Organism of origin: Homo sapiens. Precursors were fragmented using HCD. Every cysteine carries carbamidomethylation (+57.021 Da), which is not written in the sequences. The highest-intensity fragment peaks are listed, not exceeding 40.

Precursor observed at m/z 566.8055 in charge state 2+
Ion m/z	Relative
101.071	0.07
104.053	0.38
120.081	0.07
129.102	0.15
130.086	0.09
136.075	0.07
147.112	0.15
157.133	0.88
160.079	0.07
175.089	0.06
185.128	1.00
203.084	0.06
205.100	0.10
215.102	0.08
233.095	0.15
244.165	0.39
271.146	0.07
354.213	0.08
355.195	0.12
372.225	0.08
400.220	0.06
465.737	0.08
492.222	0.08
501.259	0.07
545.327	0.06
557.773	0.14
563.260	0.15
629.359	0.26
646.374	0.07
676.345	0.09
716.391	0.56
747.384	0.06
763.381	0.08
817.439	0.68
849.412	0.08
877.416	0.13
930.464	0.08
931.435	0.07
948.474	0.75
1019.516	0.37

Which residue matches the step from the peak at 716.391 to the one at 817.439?
Gap of 101.048 observed, consistent with residue mass 101.048 for threonine (T).

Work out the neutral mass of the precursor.
The value is 1131.596 Da, the product of (m/z − 1.00728) and 2.

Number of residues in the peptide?
It has 11 residues.

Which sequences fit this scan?
1. IAMTSGTVQPK	0.99

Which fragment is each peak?
ion	m/z
b2	185.13
a2	157.13
y9	948.47
y8	817.44
y7	716.39
y2	244.17
immonium M	104.05
y10	1019.52
y6	629.36
y1	147.11
y1-H2O	129.10
int(MT)	233.10
y3-NH3	355.20
int(MT-CO)	205.10
y1-NH3	130.09
y3-H2O	354.21
y9-H2O	930.46
y9-H2O²⁺	465.74
y3	372.23
immonium Q	101.07
y10-H2O²⁺	501.26
int(AM-CO)	175.09
int(AM)	203.08
y8-H2O²⁺	400.22

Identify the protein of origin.
Clathrin interactor 1 (CLINT1, Q14677), residues 603 to 613.

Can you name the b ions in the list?
b2.